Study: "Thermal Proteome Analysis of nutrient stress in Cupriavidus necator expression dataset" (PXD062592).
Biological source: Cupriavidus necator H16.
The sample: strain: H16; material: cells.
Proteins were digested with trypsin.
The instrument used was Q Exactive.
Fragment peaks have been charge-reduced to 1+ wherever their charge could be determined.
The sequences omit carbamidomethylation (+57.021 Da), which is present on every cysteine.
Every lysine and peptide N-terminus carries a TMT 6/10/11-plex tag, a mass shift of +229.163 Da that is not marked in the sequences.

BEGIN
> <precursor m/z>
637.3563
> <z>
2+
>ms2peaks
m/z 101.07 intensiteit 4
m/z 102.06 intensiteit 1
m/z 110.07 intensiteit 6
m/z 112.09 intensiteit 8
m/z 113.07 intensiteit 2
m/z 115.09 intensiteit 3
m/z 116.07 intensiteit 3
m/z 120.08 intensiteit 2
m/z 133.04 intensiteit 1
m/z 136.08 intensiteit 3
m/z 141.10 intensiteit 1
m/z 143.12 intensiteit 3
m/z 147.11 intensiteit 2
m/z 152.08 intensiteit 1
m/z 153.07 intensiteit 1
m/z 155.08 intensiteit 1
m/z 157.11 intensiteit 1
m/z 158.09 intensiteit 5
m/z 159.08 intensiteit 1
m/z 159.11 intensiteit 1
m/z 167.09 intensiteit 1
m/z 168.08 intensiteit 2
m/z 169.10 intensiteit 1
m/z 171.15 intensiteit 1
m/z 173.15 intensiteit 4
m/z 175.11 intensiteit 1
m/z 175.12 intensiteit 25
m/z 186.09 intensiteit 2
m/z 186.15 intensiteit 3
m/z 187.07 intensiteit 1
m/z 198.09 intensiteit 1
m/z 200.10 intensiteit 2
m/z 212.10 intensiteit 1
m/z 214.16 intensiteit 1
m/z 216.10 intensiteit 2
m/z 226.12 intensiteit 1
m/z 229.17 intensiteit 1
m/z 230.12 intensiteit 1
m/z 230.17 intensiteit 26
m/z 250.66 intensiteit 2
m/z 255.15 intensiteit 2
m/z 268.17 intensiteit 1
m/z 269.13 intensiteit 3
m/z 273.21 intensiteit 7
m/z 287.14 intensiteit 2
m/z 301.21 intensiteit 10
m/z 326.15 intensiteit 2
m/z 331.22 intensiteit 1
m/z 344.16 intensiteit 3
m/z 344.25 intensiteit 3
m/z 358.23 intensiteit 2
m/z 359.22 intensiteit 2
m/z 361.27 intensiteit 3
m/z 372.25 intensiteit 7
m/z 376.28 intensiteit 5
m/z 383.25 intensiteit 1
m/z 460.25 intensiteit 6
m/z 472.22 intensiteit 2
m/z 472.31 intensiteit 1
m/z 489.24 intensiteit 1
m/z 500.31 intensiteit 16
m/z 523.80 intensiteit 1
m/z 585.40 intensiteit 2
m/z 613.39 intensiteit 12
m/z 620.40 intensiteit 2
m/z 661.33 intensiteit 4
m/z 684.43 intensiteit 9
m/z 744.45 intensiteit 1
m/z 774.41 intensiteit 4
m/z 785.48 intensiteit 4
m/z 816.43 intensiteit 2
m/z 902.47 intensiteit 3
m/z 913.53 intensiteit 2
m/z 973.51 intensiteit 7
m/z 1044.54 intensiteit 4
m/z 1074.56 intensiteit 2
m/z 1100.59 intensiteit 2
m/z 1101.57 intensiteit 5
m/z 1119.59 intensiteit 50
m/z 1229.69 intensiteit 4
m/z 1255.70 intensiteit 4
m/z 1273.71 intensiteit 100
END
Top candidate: AAQIATQGER (high, 99%)
Molecular formula: C50[13C]4H93N16[15N]O18
Calculated monoisotopic mass: 1272.6989 Da
Mass error: -0.7 ppm
Matched intensity: 62%
Cleavages seen: 8 of 9
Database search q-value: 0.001
From protein: 2-hydroxyacid dehydrogenase (H16_B2561, Q0JY31)
Protein positions: 35-44
Species: Cupriavidus necator
Neutral mass: 1272.698 Da
Stretches of unproven order: G8-E9
Fragment ions: {"y1": 175.12, "y4": 489.24, "y6": 661.33, "y7": 774.41, "y8": 902.47, "y9": 973.51, "b1": 301.21, "b2": 372.25, "b3": 500.31, "b4": 613.39, "b5": 684.43, "b6": 785.48, "b7": 913.53, "y1-18": 157.11, "y1-17": 158.09, "y2-17": 287.14, "y3-17": 344.16, "y4-17": 472.22, "a1": 273.21, "a2": 344.25, "a3": 472.31, "a4": 585.40, "parent": 1273.71, "Q immonium": 101.07, "E immonium": 102.06, "R-17 immonium": 112.09, "cleaved tag": 230.17}